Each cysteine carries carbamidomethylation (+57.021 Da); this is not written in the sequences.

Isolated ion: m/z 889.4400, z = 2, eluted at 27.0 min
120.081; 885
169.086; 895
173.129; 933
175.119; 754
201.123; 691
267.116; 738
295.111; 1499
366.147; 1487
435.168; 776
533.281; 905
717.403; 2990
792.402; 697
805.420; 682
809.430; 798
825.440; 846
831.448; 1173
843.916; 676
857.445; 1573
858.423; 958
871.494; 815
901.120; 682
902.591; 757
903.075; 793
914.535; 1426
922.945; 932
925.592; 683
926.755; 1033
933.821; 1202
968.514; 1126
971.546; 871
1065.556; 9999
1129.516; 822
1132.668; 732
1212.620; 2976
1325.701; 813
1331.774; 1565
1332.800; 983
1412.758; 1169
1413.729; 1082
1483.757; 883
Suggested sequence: M(+15.99)FASLFPHNPQFIGR (99%)
Monoisotopic mass: 1776.8770 Da | Cleavages seen: 9 of 14 | From protein: Ribosome production factor 1 (RPF1, Q9H9Y2) | Protein's organism: Homo sapiens | Observed mass: 1776.865 Da | Order taken from the database: M1-F2, P10-G14
Marked peaks: 120.081 is imm. F, 173.129 is int SL-CO, 175.119 is y1+, 201.123 is int SL, 267.116 is a2+, 295.111 is b2+, 366.147 is b3+, 435.168 is b4-H2O+, 533.281 is y9++, 717.403 is y6+, 831.448 is y7+, 857.445 is prec-CH4SO++, 968.514 is y8+, 1065.556 is y9+, 1212.620 is y10+, 1325.701 is y11+, 1412.758 is y12+, 1483.757 is y13+

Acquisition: Sample source (organism): Homo sapiens. The sample: run type: fraction series; strain: HEK293; material: cells; fraction: 22. Enzyme used for proteolysis: trypsin. The technique used to fragment the peptides was HCD.